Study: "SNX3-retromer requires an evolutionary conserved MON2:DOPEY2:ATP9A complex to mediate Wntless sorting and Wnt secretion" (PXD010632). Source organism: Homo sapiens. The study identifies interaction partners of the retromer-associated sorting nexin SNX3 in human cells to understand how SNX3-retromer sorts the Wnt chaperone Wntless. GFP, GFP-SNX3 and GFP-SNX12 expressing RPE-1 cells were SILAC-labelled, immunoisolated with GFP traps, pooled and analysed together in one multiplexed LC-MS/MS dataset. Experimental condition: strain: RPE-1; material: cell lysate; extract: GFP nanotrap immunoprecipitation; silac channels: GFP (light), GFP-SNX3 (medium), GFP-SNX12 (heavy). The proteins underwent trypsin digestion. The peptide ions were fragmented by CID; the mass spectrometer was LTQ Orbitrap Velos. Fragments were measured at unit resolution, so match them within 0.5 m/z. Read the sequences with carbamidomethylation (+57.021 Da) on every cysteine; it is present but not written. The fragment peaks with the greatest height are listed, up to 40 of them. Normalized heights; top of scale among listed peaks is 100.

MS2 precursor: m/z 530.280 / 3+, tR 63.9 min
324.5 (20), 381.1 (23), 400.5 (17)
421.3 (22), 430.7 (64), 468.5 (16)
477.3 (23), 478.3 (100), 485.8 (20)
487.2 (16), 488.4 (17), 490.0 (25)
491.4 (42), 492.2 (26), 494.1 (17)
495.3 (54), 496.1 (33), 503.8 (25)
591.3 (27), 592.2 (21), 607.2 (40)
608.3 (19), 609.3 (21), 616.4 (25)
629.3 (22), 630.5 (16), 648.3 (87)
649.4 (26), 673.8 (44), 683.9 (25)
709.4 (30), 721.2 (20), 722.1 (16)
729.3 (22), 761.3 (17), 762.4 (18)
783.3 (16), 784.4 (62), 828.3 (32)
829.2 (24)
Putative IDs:
1) NQDHYAVLGLGHVR[+10.0083] | 0.99
Modifications: a heavy SILAC label on R14
Theoretical neutral mass: 1587.8145 Da
Bond coverage: 9 of 13
Source protein: DnaJ homolog subfamily C member 2 (DNAJC2, Q99543)
Measured neutral mass: 1587.818 Da
Stretches of unproven order: N1-Q2, Y5-A6, H12-R14
Explained peaks:
mz,ion
381.1,y7(2+)
421.3,y3
430.7,y8(2+)
478.3,y4
495.3,b4
591.3,y5
616.4,y11(2+)
648.3,y6
649.4,y6 M+1
673.8,y12(2+)
729.3,b6
761.3,y7
828.3,b7